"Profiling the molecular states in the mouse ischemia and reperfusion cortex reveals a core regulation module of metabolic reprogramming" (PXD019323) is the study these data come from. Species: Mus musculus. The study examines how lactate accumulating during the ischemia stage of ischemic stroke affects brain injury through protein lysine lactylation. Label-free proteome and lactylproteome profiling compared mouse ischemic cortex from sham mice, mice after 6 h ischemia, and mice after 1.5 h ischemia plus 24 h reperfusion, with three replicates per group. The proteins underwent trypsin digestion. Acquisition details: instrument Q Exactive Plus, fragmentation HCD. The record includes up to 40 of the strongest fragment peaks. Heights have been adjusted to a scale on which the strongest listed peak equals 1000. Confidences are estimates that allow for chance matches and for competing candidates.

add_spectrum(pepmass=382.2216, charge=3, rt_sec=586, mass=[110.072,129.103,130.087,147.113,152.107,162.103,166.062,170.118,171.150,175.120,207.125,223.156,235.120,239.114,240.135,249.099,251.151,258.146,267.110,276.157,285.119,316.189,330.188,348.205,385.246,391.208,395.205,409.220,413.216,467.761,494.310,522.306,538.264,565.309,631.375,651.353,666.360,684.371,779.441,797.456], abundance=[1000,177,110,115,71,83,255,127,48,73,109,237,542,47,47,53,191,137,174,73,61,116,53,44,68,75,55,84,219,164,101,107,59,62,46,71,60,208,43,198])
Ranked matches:
* LPHLGK[+86.0368]HEK	85%
Modifications: hydroxyisobutyrylation on K6
Chemical formula: C52H85N15O14
Calculated mass: 1143.6400 Da
Explained intensity: 77%
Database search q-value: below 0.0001
Source protein: Creatine kinase B-type (Ckb, Q04447)
Location: 299-307
Taxon: Mus musculus
Observed mass: 1143.643 Da
Order not shown by the fragments: L1-P2, G5-K6
Peak annotations: y1 = 147.113; y2 = 276.157; y3 = 413.216; y5 = 684.371; y6 = 797.456; y7^2+ = 467.761; b3 = 348.205; y1-H2O = 129.103; y1-NH3 = 130.087; y2-H2O = 258.146; y3-H2O = 395.205; y5-H2O = 666.360; y6-H2O = 779.441; int PH-CO = 207.125; int HL-CO = 223.156; int PH = 235.120; int HE-CO = 239.114; int HE-H2O = 249.099; int HL = 251.151; int HE = 267.110; int LGK[+86.0368] = 385.246; int GK[+86.0368]H = 409.220; int HLGK[+86.0368] = 522.306; int GK[+86.0368]HE = 538.264; Imm-H = 110.072